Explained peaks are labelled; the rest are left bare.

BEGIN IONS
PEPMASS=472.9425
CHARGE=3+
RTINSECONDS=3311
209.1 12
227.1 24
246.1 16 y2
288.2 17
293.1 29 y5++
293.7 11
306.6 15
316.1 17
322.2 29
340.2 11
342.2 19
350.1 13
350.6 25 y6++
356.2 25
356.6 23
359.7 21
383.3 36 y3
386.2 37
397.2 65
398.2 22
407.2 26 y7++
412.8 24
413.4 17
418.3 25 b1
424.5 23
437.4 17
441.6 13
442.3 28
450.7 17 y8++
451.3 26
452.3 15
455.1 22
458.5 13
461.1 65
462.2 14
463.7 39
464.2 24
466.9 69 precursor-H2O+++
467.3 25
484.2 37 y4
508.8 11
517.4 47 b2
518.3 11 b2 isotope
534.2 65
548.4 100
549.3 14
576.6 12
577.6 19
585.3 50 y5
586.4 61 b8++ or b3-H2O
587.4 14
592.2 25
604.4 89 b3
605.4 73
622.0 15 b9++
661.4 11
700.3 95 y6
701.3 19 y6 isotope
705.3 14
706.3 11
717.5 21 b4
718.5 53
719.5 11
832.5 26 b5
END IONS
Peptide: [TMTpro]-IVSIDTTHAR
Estimated confidence: near certain
Alternative assignments: -
PTMs: a TMTpro tag on the N-terminus; Molecular formula: C55[13C]7H106N16[15N]2O19; Theoretical neutral mass: 1415.8057 Da; Backbone bonds with an ion: 9 of 9; Species: Streptomyces formicae

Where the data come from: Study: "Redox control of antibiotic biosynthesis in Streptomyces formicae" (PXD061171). Derived from Streptomyces formicae. Proteolytic enzyme: trypsin. Measured on Orbitrap Eclipse (CID). Fragment m/z values are accurate only to about 0.5.